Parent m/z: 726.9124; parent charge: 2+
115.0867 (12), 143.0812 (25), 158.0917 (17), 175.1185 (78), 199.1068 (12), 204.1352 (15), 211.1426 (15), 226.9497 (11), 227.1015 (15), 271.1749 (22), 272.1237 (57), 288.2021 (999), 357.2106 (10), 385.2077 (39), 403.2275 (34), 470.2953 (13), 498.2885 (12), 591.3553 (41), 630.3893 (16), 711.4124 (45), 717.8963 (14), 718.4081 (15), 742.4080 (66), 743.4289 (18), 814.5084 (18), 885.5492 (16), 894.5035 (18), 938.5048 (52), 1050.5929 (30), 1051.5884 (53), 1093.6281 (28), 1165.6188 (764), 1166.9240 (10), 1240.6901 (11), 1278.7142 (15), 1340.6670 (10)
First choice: AAELLGRPLEDLR
Match confidence: 99%
Mods: none
Chemical formula: C63H109N19O20
Cleavages seen: 8 of 12
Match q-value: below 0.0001
Protein: Acetate kinase (ackA, A0ABN3ZCA5)
Protein positions: 189-201
Organism: Bacillus atrophaeus
Neutral mass: 1451.810 Da
What each peak is:
a2	115.09
b2	143.08
y1-NH3	158.09
y1	175.12
int(PL)	211.14
y2-NH3	271.17
b3	272.12
y2	288.20
a4	357.21
b4	385.21
y3	403.23
a5	470.30
b5	498.29
y10++	591.36
b7	711.41
y6	742.41
y8-NH3	938.50
b10	1050.59
y9-NH3	1051.59
b11	1165.62
b12	1278.71

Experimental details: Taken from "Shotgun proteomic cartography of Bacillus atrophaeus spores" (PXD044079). This one is from Bacillus atrophaeus ATCC 9372. Recorded for this sample: strain: ATCC 9372; material: spores; extract: SDS-PAGE single band, trypsin digest. Protein cleavage by trypsin. For these measurements the instrument was Q Exactive HF.